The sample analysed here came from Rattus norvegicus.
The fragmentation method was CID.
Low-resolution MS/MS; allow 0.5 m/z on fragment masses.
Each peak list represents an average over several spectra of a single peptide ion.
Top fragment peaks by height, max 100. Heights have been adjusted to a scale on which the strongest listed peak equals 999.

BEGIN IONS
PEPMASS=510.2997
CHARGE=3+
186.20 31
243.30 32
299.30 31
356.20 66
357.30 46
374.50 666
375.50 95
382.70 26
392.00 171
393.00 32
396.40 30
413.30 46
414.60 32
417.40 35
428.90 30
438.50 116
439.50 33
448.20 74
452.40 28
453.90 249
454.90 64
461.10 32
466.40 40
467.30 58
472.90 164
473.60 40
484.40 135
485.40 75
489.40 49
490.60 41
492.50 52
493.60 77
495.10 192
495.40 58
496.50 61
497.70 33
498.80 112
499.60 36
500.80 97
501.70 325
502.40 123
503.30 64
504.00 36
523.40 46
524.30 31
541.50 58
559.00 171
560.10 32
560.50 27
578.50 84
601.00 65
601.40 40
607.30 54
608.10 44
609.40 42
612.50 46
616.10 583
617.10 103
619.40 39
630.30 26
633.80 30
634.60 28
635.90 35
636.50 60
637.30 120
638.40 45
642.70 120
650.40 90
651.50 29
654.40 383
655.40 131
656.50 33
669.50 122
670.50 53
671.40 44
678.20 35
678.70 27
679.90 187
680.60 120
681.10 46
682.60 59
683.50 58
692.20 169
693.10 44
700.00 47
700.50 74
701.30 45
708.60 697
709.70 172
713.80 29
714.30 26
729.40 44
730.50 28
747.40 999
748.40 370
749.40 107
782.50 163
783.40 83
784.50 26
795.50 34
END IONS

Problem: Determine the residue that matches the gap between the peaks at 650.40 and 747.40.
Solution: The gap amounts to 97.00; the matching residue is proline (P) at residue mass 97.05.

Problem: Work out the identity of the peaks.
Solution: 650.40 -> y5, 747.40 -> y6 +P, 374.50 -> y6++, 438.50 -> y7++ +K, 495.10 -> y8++ +L, 559.00 -> y10++ +AG, 616.10 -> y11++ +N, 679.90 -> y12++ +K, 453.90 -> y12+++, 708.60 -> y13++ +G, 472.90 -> y13+++, 299.30 -> b3 +LGK, 413.30 -> b4 +N, 484.40 -> b5 +A, 654.40 -> b7 +GL, 782.50 -> b8 +K, 392.00 -> b8++, 578.50 -> b11++ +PFE, 642.70 -> b12++ +Q, 692.20 -> b13++ +V, 651.50 -> y5 13C, 655.40 -> b7 13C, 748.40 -> y6 13C, 783.40 -> b8 13C

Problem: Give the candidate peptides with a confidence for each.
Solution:
1) LGKNAGLKPFEQVK (99%)

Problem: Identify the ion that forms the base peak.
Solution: Ion: y6. m/z: 747.40. Corresponds to the last 6 residues (PFEQVK), charge 1+.